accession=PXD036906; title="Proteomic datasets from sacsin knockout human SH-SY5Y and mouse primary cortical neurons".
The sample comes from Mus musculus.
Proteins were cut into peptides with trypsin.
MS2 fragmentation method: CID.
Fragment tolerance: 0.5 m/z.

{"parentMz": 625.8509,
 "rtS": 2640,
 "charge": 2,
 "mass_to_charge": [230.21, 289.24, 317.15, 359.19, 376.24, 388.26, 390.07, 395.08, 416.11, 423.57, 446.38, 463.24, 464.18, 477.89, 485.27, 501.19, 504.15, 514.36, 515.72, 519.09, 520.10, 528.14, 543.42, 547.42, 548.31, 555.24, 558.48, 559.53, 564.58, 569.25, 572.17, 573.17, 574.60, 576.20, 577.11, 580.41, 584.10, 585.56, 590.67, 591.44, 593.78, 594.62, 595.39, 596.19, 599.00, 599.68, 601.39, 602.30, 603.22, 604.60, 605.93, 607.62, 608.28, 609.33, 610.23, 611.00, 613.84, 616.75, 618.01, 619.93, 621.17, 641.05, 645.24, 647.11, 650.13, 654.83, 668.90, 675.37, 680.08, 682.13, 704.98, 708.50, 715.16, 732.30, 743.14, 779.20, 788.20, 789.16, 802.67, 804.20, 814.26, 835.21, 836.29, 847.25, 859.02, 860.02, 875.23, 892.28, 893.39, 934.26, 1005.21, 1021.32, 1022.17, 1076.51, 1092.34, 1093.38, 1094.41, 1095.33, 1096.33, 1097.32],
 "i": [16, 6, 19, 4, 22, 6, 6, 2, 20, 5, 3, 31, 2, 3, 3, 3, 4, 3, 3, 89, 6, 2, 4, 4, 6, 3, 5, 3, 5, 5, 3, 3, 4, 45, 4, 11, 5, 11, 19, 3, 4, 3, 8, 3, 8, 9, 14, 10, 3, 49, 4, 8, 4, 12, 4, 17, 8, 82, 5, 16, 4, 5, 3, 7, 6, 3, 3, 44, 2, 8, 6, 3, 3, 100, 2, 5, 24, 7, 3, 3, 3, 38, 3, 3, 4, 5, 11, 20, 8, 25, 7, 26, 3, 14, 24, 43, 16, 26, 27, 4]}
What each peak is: y3 = 359.19; y5 = 569.25; y6 = 732.30; y7 = 847.25; y8 = 934.26; b1 = 317.15; b3 = 519.09; b4 = 682.13; b5 = 779.20; b6 = 892.28; b8 = 1076.51; b3-H2O = 501.19; a2 = 376.24; precursor-H2O^2 = 616.75; b3+i = 520.10; b6+i = 893.39
Call: [TMT6plex]-SSDYPLIAR (confident)
Modified residues: a TMT 6/10/11-plex tag on the N-terminus
Molecular formula: C53[13C]4H92N13[15N]O17
Theoretical neutral mass: 1249.6869 Da
Mass error: +0.2 ppm
Explained intensity: 34%
Source protein: Ras association domain-containing protein 2 (Rassf2, Q8BMS9)
Position in protein: 237-245
Observed mass: 1249.687 Da
Order not shown by the fragments: I7-A8